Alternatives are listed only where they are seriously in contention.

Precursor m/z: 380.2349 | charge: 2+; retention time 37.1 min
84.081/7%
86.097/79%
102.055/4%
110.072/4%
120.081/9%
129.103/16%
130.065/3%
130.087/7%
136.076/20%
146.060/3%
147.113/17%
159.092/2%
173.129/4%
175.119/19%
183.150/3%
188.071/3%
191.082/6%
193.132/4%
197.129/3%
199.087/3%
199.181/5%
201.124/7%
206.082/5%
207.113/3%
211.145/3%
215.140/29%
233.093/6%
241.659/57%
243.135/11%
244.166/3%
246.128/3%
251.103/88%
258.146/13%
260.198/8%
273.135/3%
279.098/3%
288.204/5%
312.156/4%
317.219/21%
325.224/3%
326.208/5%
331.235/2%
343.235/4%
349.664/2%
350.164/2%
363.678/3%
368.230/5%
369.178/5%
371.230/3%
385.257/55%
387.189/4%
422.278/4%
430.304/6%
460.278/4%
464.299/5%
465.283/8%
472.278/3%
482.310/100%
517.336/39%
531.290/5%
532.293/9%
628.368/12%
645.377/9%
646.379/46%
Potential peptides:
1. IESIGLK (moderate)
2. IESLGIK (very low)
Observed mass: 758.455 Da
Peak assignments (top candidate): 84.081 = Imm-K-NH3; 86.097 = Imm-L/I; 102.055 = Imm-E; 129.103 = y1-H2O; 130.087 = y1-NH3; 147.113 = y1; 215.140 = a2; 243.135 = b2; 258.146 = int. SIG; 260.198 = y2; 312.156 = b3-H2O; 317.219 = y3; 371.230 = prec-H2O(2+); 387.189 = int. ESIG; 430.304 = y4; 517.336 = y5; 628.368 = y6-H2O; 646.379 = y6

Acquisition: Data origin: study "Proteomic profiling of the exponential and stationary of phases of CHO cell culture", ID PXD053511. This one is from Cricetulus griseus. Conditions of this sample: strain: CHO-K1GS (non-antibody producing); material: cell pellet; medium: CD FortiCHO with 4 mM L-glutamine; treatment: cycloheximide before harvest; dose: 100 µg/ml for 5 min; time: 96 h (exponential phase). Digestion of the proteins employed trypsin. Mass spectrometer: Orbitrap Eclipse. Fragmentation method: HCD.